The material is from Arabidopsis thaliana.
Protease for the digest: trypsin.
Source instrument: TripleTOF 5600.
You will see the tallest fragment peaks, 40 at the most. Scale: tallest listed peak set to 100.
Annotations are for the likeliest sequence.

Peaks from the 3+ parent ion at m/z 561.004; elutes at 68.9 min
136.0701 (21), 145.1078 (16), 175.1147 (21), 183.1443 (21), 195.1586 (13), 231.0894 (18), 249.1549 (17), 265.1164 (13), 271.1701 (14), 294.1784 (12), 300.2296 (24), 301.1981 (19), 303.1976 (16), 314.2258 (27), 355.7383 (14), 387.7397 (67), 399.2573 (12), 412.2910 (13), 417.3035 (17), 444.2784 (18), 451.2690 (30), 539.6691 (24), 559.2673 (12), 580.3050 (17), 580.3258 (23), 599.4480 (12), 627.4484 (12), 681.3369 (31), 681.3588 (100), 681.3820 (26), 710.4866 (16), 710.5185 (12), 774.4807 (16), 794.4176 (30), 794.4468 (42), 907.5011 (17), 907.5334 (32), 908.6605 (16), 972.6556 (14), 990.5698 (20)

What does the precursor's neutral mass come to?
That works out to 1679.990 Da: (m/z − 1.00728) × 3.

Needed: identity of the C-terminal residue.
The residue is arginine (R).

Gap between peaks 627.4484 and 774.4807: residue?
The residue matching the gap of 147.0323 is methionine (M) with oxidation, residue mass 147.0354.

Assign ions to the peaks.
y3 = 451.27 | y4 = 580.31 | y5 = 681.36 | y6 = 794.45 | y7 = 907.53 | b1 = 417.30 | b3 = 627.45 | b3++ = 314.23 | b4 = 774.48 | b4++ = 387.74 | b5++ = 444.28 | y8-CH4SO = 990.57 | b4-CH4SO = 710.49 | a3 = 599.45 | parent-CH4SO+++ = 539.67

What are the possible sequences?
[iTRAQ4plex]-K[iTRAQ4plex]PLM[Oxidation]LITEYLR [confident]

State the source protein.
Serine/threonine-protein kinase VIK (VIK, Q9XI87), residues 231 to 241.

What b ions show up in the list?
b1, b3, b4 and b5.

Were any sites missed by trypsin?
No missed cleavages.

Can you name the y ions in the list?
y3, y4, y5, y6 and y7.